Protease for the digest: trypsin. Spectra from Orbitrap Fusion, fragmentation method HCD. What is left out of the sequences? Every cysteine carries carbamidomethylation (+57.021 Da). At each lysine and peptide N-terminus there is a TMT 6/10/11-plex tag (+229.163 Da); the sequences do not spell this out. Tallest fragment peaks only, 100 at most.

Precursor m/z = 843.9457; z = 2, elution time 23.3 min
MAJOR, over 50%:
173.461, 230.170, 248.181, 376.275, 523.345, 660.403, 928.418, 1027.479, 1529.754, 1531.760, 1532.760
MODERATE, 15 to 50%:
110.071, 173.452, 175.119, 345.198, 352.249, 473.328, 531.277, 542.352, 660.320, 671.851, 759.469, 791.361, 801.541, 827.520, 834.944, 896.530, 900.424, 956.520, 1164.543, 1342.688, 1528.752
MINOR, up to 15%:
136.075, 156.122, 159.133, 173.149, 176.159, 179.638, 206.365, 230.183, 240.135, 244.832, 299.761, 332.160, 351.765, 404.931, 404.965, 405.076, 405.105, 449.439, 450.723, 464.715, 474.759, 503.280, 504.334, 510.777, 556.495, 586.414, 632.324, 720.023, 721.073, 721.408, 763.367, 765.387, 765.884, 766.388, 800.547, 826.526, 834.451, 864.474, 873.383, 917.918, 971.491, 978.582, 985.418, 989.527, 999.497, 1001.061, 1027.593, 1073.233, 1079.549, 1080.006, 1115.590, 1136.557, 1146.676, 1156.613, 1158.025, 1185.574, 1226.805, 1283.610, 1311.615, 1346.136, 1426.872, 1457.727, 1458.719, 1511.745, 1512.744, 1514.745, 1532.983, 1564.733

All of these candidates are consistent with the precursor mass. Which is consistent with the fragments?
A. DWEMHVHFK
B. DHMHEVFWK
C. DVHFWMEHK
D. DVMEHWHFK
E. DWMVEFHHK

A = DWEMHVHFK. Count the b and y ions that match: 17 for A, 5 for B, 5 for C, 9 for D and 7 for E.

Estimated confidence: very high
Fragment annotation:
* 376.275 = y1
* 523.345 = y2
* 660.403 = y3
* 759.469 = y4
* 896.530 = y5
* 1156.613 = y7
* 1342.688 = y8
* 671.851 = y8²⁺
* 345.198 = b1
* 531.277 = b2
* 660.320 = b3
* 791.361 = b4
* 928.418 = b5
* 464.715 = b5²⁺
* 1027.479 = b6
* 1164.543 = b7
* 1311.615 = b8
* 503.280 = a2
* 632.324 = a3
* 763.367 = a4
* 900.424 = a5
* 999.497 = a6
* 1136.557 = a7
* 834.944 = precursor-H2O²⁺
* 110.071 = H immonium
* 230.170 = whole tag